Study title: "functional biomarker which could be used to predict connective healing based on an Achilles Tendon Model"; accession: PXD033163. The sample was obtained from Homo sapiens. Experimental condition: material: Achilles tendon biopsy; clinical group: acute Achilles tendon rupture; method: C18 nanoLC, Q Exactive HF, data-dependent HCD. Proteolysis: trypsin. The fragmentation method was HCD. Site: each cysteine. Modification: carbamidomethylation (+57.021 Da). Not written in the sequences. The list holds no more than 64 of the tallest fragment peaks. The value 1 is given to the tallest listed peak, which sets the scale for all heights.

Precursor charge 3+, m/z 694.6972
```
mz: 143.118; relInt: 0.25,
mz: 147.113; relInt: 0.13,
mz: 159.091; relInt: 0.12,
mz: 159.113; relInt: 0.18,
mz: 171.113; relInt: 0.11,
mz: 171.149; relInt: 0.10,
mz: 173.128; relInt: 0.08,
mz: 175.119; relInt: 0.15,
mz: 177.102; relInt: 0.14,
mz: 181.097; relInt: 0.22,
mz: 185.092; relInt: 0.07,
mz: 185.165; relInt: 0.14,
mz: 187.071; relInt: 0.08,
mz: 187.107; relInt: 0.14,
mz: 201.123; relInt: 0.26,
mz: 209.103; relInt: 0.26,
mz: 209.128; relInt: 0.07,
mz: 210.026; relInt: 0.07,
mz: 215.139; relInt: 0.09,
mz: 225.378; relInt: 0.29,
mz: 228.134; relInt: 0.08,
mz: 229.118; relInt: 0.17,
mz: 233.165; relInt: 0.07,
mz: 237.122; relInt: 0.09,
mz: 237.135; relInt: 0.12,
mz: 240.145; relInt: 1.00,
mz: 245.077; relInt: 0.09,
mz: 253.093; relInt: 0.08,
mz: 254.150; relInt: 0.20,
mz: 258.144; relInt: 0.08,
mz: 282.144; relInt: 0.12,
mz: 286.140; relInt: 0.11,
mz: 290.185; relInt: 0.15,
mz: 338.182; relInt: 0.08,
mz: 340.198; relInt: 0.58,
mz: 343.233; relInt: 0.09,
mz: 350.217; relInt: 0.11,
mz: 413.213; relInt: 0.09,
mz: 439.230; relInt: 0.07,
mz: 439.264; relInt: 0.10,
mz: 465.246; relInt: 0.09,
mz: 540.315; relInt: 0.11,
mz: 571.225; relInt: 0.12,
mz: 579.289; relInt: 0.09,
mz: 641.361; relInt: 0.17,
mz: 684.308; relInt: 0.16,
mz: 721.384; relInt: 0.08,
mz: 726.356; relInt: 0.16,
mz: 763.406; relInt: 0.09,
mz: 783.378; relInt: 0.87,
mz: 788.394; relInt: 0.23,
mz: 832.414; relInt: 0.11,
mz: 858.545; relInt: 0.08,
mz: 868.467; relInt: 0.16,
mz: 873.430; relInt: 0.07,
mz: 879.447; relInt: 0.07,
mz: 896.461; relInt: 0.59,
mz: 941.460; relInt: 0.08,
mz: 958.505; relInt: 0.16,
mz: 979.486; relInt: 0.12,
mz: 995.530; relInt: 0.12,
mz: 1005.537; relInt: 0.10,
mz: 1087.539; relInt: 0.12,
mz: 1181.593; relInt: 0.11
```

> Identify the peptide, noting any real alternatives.
VIHDNFGIVEGLM[Oxidation]TTVHAI
Reliability: 0.99

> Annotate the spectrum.
y3 = 340.198, y4 = 439.264, y5 = 540.315, y6 = 641.361, y7 = 788.394, y9 = 958.505, y10 = 1087.539, b3 = 350.217, b4 = 465.246, b5 = 579.289, b6 = 726.356, b7 = 783.378, b8 = 896.461, b9 = 995.530, b11 = 1181.593, a2 = 185.165, a8 = 868.467, int VEG = 286.140, int TVH = 338.182, int TTVH = 439.230